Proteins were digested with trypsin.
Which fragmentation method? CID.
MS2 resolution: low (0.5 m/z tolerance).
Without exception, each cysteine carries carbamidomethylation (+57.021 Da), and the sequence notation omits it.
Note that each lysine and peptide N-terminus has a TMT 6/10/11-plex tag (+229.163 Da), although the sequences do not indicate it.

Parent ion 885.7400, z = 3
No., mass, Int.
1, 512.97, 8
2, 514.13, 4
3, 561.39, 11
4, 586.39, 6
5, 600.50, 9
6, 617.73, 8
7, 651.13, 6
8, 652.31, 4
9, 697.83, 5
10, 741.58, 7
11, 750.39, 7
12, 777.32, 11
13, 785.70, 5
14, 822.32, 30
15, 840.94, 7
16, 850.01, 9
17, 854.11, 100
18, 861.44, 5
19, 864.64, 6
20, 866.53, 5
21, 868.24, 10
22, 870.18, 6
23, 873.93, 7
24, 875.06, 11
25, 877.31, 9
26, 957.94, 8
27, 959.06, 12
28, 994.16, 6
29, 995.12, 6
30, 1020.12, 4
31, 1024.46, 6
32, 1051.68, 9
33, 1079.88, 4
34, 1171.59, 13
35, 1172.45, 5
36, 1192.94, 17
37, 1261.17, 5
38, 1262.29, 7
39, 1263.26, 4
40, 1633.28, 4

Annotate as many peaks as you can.
y20+++: 785.70
b5+: 750.39
b7+ +CN: 1024.46
b7++: 512.97
b8++ +P: 561.39
b9++ +L: 617.73
b10++ +C: 697.83
b15++: 957.94
b19++: 1192.94

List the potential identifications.
AVNHVCNPLCSSEGCWGPEPR
P(correct): 99%